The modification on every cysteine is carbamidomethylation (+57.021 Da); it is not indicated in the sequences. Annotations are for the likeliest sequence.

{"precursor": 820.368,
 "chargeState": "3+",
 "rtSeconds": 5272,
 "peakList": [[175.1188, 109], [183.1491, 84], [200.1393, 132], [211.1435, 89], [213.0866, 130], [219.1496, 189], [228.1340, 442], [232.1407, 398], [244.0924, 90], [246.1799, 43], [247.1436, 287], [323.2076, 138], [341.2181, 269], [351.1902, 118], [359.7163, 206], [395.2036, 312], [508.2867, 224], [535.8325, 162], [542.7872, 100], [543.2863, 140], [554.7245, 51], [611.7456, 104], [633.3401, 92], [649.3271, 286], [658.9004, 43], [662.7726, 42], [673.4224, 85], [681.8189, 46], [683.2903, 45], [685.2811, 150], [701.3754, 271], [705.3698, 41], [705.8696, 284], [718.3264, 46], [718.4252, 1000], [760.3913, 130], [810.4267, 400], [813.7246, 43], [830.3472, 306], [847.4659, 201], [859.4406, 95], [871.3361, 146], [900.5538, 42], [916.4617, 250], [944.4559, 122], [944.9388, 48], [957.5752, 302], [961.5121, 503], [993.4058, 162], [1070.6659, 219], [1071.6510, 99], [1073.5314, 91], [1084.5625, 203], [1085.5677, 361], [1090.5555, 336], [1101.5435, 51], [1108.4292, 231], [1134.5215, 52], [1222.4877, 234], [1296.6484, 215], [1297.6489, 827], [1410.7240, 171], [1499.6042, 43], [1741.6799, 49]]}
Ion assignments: {"175.1188": "y1", "232.1407": "y2", "395.2036": "y3", "508.2867": "y4", "718.4252": "y6", "359.7163": "y6(2+)", "847.4659": "y7", "961.5121": "y8", "1090.5555": "y9", "683.2903": "b5", "830.3472": "b6", "993.4058": "b7", "1108.4292": "b8", "554.7245": "b8(2+)", "1222.4877": "b9", "611.7456": "b9(2+)", "685.2811": "b10(2+)", "1741.6799": "b13", "871.3361": "b13(2+)", "1073.5314": "y9-NH3"}
Top candidate: M[+15.9949]YRDTFYDNFENEPILYGR (99%)
Elemental formula: C111H155N27O35S
Calculated mass: 2458.0900 Da
Neutral mass: 2458.082 Da

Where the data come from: Taxonomy: Homo sapiens. Sample conditions: strain: U2OS; treatment: hydroxyurea; time: 24 h; extract: His10-SUMO-2 conjugate purification (denaturing). Cleavage enzyme: trypsin. Method used for fragmentation: HCD.